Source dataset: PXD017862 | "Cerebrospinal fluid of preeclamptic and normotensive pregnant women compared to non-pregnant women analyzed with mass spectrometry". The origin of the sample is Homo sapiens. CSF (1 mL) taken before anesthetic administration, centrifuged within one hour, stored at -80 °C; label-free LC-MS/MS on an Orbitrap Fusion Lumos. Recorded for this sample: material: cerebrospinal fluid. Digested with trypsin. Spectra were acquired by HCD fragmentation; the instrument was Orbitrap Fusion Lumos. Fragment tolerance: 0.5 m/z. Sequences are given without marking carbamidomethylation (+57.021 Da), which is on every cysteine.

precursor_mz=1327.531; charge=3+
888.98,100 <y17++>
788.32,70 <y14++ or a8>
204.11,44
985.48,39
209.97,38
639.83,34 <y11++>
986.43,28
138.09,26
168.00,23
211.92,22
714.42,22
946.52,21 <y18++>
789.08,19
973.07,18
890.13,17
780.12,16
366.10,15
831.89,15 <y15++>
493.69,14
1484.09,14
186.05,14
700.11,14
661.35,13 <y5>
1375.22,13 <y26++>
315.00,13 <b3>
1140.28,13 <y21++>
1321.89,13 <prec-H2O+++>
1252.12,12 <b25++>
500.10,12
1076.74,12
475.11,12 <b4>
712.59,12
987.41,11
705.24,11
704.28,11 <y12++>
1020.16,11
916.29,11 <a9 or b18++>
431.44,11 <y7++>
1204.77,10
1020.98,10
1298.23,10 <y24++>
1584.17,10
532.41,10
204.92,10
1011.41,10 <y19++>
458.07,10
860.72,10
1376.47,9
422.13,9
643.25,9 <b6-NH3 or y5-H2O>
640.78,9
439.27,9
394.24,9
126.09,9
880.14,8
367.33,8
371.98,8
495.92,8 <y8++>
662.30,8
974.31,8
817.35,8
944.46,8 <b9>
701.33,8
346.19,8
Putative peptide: CPGCGQGVQAGCPGGCVEEEDGGSPAEGCAEAEGCLRR - 0.90
Modified residues: only the fixed ones
Chemical formula: C152H242N52O62S6
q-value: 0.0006
Taxon: Homo sapiens
Measured neutral mass: 3979.571 Da